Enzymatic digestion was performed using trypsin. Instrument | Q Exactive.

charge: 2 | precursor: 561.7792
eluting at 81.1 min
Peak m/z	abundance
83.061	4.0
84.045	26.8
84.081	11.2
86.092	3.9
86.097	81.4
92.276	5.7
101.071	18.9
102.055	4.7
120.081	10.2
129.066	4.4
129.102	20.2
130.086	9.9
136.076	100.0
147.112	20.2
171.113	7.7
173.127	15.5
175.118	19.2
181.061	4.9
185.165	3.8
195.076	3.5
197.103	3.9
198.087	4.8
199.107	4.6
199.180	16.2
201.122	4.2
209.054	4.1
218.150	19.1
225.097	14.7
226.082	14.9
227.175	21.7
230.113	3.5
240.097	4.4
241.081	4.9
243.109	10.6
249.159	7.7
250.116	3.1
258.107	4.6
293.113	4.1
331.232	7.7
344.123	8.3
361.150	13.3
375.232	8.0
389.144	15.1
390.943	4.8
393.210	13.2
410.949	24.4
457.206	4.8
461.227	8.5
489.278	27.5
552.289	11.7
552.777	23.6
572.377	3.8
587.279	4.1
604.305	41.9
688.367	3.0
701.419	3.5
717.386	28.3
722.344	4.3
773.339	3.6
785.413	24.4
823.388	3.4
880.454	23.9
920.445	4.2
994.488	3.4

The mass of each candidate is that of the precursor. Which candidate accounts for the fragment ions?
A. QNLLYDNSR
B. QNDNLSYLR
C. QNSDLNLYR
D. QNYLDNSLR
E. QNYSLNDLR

Candidate D.

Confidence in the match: confident, 99%
Peak annotations: 175.118 (y1), 375.232 (y3), 489.278 (y4), 604.305 (y5), 717.386 (y6), 880.454 (y7), 994.488 (y8), 243.109 (b2), 587.279 (y5-NH3), 225.097 (b2-H2O), 226.082 (b2-NH3), 389.144 (b3-NH3), 101.071 (a1), 552.777 (precursor-H2O^2), 173.127 (internal SL-CO), 201.122 (internal SL), 84.045 (Imm-Q-NH3), 86.097 (Imm-L/I), 136.076 (Imm-Y)